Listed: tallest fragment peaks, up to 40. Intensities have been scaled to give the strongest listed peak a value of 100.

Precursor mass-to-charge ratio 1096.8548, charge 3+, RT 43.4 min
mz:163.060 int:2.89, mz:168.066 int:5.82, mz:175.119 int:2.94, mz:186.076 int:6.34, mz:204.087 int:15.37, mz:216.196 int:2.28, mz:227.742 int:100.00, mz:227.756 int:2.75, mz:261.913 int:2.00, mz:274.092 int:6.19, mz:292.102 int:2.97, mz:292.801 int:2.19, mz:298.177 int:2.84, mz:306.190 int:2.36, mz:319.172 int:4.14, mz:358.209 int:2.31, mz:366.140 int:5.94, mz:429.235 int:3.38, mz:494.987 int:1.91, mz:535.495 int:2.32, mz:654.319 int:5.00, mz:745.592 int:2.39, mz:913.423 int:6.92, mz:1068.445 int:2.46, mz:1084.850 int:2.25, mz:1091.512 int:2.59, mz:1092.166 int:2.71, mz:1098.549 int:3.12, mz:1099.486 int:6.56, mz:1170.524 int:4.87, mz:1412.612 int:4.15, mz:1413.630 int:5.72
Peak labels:
y1 +R	175.119
y3 +GS	319.172
y6 +STF	654.319
y8 +C[Carbamidomethyl]V	913.423
y10 +GE	1099.486
y11 +A	1170.524
y13 +NQ	1412.612
b4	429.235
What it could be:
1. VSLEPSIMYNVTELNSVNQAGEC[Carbamidomethyl]VSTFGSR	good
Mods: carbamidomethylation on C23
Bond coverage: 8 of 29

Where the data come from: The peptides result from digestion with trypsin. Fragmentation was done with HCD.